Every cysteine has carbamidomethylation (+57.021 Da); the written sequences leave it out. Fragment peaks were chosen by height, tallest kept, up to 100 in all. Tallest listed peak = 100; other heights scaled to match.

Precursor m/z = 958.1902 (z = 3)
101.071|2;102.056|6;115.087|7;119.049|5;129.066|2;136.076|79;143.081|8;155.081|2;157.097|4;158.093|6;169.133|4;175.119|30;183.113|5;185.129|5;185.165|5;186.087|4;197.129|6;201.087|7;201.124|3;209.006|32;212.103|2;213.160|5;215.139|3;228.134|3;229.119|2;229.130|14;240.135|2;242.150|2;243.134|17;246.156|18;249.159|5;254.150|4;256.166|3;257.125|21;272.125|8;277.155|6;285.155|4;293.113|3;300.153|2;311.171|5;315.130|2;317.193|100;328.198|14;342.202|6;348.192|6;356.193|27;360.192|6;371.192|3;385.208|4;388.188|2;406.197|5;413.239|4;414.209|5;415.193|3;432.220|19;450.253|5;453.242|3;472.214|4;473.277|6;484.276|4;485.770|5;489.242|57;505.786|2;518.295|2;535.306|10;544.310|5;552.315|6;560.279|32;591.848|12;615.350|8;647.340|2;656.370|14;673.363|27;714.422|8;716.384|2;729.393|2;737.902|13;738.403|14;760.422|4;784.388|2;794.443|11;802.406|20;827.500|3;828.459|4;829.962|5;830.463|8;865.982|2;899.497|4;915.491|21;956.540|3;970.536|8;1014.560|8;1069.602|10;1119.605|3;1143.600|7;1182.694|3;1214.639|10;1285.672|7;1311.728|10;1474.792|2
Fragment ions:
- internal-GA-CO, 101.071
- imm. E, 102.056
- internal-AA-CO, 115.087
- internal-GA, 129.066
- imm. Y, 136.076
- internal-AA, 143.081
- b2, 157.097
- y1-NH3, 158.093
- internal-PV-CO, 169.133
- y1, 175.119
- internal-LA, 185.129
- internal-VL-CO, 185.165
- internal-GAG, 186.087
- internal-PV, 197.129
- internal-AE, 201.087
- internal-EV-CO, 201.124
- internal-VL, 213.160
- internal-LE-CO, 215.139
- b3, 228.134
- internal-EV, 229.119
- y2-NH3, 229.130
- internal-AAV, 242.150
- internal-LE, 243.134
- y2, 246.156
- internal-YL-CO, 249.159
- internal-LAA, 256.166
- internal-GAGA, 257.125
- internal-AAE, 272.125
- internal-YL, 277.155
- b4, 285.155
- internal-EY, 293.113
- internal-AEV, 300.153
- internal-AGN(+0.98)A, 315.130
- y3, 317.193
- a5, 328.198
- internal-VLE, 342.202
- internal-YLA, 348.192
- b5, 356.193
- internal-PVY, 360.192
- internal-AAEV, 371.192
- internal-LAAE, 385.208
- internal-LEY-H2O, 388.188
- internal-LEY, 406.197
- internal-AVLE, 413.239
- y4-H2O, 414.209
- y4-NH3, 415.193
- y4, 432.220
- b6, 453.242
- y5-NH3, 472.214
- internal-PVYL, 473.277
- y5, 489.242
- internal-PVYLA, 544.310
- b7, 552.315
- y6, 560.279
- internal-PVYLAA, 615.350
- y7, 673.363
- y8-H2O, 784.388
- y8, 802.406
- b9, 828.459
- b10, 899.497
- y9, 915.491
- b11, 970.536
- y10, 1014.560
- b12, 1069.602
- y11, 1143.600
- b13, 1182.694
- y12, 1214.639
- y13, 1285.672
- b14, 1311.728
- b15, 1474.792
Assignment: VGAGAPVYLAAVLEYLAAEVLELAGN(+0.98)AAR
Match probability: 0.98
Formula: C131H210N32O40; Backbone bonds with an ion: 26 of 28; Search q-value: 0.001; Order not shown by the fragments: V1-G2, Y8-L9

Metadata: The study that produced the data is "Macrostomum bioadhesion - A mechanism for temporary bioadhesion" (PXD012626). Organism: Macrostomum lignano. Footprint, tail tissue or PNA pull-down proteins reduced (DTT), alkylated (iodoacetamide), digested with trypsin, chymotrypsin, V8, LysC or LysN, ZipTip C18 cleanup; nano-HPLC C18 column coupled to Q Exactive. The digesting enzyme was trypsin. Instrument and fragmentation method: Q Exactive, HCD.